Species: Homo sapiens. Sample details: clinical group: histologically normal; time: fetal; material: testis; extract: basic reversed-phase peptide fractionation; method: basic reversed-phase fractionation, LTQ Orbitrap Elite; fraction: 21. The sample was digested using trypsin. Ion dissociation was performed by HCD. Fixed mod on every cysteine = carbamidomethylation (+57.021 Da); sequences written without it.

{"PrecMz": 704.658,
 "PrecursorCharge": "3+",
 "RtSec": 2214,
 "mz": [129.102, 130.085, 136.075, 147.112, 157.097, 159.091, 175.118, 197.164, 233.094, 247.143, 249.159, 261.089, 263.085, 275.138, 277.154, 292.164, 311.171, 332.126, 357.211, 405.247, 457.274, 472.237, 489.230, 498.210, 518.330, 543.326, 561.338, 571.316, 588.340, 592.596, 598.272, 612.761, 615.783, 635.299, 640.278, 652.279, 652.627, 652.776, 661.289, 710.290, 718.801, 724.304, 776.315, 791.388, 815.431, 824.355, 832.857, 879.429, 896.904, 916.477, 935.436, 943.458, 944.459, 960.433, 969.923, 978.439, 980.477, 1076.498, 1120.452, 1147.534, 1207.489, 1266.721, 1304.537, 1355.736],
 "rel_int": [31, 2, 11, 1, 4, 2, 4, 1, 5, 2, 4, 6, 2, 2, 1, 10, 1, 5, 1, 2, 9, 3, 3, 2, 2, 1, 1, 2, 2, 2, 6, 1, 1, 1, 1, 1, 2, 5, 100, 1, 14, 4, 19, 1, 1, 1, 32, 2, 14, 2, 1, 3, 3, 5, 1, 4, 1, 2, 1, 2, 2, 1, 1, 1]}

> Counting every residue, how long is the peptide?
16 amino acid residues.

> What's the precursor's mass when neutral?
2110.952 Da; that is (m/z − 1.00728) times 3.

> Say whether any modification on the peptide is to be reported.
Yes. Modification list: carbamylation on the N-terminus.

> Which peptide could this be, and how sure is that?
[+43.0058]-IYKLDDPSCPRPECYR (confident, 99%)

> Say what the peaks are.
a1 (129.102), immonium Y (136.075), b1 (157.097), y1 (175.118), a2 (292.164), internal-KLD (357.211), internal-YKL (405.247), internal-KLDD (472.237), y7^2 (489.230), y3 (498.210), b4-H2O (543.326), b4 (561.338), y14^3 (598.272), y9^2 (612.761), y10-H2O^2 (652.279), y15^3 (652.627), y10-NH3^2 (652.776), y10^2 (661.289), y11-NH3^2 (710.290), y11^2 (718.801), y5 (724.304), y12^2 (776.315), b6 (791.388), y13^2 (832.857), y14^2 (896.904), y7-NH3 (960.433), y15-NH3^2 (969.923), y15^2 (978.439), y8-NH3 (1120.452), y9-NH3 (1207.489), y10-NH3 (1304.537)